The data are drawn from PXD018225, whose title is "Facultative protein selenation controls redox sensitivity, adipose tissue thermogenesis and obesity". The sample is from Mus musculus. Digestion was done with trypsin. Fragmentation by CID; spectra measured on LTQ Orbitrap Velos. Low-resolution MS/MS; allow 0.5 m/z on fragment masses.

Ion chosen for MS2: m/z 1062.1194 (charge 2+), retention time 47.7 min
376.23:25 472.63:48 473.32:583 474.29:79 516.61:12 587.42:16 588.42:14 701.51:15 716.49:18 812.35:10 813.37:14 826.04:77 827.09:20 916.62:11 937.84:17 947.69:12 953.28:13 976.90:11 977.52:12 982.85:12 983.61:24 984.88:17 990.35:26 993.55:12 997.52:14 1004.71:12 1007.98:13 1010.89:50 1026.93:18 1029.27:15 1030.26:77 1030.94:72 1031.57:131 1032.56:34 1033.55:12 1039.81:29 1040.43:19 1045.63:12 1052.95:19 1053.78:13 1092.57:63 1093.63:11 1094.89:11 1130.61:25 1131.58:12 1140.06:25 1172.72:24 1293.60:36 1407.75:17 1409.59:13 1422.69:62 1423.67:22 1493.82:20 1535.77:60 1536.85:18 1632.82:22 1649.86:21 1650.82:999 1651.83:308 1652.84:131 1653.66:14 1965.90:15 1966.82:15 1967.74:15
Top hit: (+229.16)-K(+229.16)ESLDVYELDPK(+229.16) - 0.99
Modified residues: a TMT 6/10/11-plex tag on the N-terminus, a TMT 6/10/11-plex tag on K1 and a TMT 6/10/11-plex tag on K12
Elemental formula: C88[13C]12H162N17[15N]3O29
Theoretical neutral mass: 2122.2130 Da
Explained intensity: 71%
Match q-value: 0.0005
Protein: Acid ceramidase (Asah1, Q9WV54)
Position in protein: 298-309
Species: Mus musculus
Neutral mass: 2122.224 Da
Marked peaks: b(10) at 1650.82, y(2) at 473.32, b(10) isotope at 1651.83, b(5) at 1031.57, y(2) isotope at 474.29, b(10) 2+ at 826.04, y(7) at 1092.57, b(8) at 1422.69, b(9) at 1535.77, b(7) at 1293.60, b(5) isotope at 1032.56, b(6) at 1130.61, y(1) at 376.23, b(10)-H2O at 1632.82, b(8) isotope at 1423.67, b(9) isotope at 1536.85, b(6) isotope at 1131.58, y(7) isotope at 1093.63